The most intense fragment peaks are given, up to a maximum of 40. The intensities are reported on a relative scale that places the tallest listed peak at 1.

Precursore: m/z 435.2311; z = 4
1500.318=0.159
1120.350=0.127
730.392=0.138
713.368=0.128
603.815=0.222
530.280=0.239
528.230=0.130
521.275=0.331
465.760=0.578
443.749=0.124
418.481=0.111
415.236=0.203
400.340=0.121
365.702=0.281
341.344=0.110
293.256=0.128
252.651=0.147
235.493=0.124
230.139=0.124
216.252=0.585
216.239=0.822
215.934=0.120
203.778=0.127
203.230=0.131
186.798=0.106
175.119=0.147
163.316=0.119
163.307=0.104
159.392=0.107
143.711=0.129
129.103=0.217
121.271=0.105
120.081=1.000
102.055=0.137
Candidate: AKNAFFETVAEAQRR, 0.99
PTMs: none | Elemental formula: C76H120N24O23 | Theoretical neutral mass: 1736.8958 Da | Precursor error: -0.3 ppm | Explained intensity: 45% | Bonds covered: 6 of 14 | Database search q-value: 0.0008 | Neutral mass: 1736.895 Da | Residues the ladder does not order: A1-F5, A10-R14
Annotated peaks: y1 = 175.12, y6 = 730.39, y6++ = 365.70, y7++ = 415.24, y8++ = 465.76, y9++ = 530.28, y10++ = 603.82, y6-NH3 = 713.37, y9-H2O++ = 521.28, Imm-E = 102.06, Imm-F = 120.08

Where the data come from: Enzyme used for proteolysis: trypsin. The fragmentation method was HCD, and the measurements were made on Q Exactive.